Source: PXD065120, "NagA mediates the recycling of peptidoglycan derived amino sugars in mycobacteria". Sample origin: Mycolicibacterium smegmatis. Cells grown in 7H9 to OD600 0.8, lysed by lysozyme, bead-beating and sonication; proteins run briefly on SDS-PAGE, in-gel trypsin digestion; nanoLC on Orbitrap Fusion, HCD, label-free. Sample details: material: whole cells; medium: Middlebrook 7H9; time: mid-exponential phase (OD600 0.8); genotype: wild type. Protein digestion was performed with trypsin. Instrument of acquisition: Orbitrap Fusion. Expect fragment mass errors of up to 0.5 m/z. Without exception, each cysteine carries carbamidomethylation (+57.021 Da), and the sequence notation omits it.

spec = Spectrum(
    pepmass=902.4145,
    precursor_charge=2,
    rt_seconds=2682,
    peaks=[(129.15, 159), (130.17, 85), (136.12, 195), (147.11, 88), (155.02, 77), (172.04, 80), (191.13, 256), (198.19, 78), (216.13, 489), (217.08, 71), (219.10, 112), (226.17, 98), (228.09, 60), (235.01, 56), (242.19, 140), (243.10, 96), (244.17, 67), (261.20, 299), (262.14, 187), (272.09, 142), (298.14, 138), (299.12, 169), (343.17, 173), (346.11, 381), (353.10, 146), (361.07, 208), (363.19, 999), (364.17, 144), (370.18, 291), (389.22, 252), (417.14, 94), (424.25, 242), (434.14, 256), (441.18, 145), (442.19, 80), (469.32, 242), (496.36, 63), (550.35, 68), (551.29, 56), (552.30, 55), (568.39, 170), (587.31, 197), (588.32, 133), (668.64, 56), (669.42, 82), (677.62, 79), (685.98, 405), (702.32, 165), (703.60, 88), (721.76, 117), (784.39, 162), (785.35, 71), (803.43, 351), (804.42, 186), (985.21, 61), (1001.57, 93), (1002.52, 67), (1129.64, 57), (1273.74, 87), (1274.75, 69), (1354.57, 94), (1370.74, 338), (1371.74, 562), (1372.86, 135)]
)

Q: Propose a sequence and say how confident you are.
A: TNM[+15.9949]APGSQVVTDYYNK - 0.99

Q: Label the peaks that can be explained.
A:
  129.15 y1-H2O
  136.12 imm. Y
  147.11 y1
  198.19 b2-H2O
  216.13 b2
  261.20 y2
  346.11 b3-NH3
  363.19 b3
  364.17 b3 13C
  417.14 b4-NH3
  424.25 y3
  434.14 b4
  587.31 y4
  588.32 b6
  685.98 y12^2
  702.32 y5
  803.43 y6
  804.42 y6 13C
  1001.57 y8
  1002.52 y8 13C
  1129.64 y9
  1273.74 y11
  1274.75 y11 13C
  1370.74 y12

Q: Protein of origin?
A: Aconitate hydratase A (acnA, A0QX20), residues 510 to 525.